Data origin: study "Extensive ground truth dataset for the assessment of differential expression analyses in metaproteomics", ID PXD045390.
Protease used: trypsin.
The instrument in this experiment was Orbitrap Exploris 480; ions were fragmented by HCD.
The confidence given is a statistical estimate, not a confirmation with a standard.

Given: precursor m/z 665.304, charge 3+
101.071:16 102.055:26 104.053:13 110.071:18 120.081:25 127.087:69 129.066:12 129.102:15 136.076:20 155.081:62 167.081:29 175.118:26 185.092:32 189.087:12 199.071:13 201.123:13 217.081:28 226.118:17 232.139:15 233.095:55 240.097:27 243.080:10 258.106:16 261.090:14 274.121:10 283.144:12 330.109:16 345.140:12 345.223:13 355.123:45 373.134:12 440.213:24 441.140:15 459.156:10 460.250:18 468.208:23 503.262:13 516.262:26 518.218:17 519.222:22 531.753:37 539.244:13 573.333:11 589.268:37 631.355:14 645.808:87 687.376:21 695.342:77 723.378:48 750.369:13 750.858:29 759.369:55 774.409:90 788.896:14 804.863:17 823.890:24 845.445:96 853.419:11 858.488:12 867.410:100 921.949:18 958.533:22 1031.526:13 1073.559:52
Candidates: {"EMSEQVLDNMDIERER": "99%"}
Modifications: none | Monoisotopic mass: 1992.8881 Da | Cleavages seen: 8 of 15 | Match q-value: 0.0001
Identified fragments: imm. Q (101.071) | a1 (102.055) | imm. M (104.053) | y1 (175.118) | a2 (233.095) | b2-H2O (243.080) | b2 (261.090) | b3-H2O (330.109) | internal SEQ (345.140) | b4-H2O (459.156) | y8^2+ (531.753) | y9^2+ (589.268) | y10^2+ (645.808) | y11^2+ (695.342) | y12-H2O^2+ (750.369) | y12-NH3^2+ (750.858) | y12^2+ (759.369) | y13^2+ (823.890) | y14^2+ (867.410)
Probably co-isolated: EQDLASNLDLGR (2+, m/z 665.83): y2 (232.139) | b2 (258.106) | y3 (345.223) | b3 (373.134) | y4 (460.250) | y5 (573.333) | y6 (687.376) | y7 (774.409) | y8 (845.445) | y9 (958.533) | y10 (1073.559)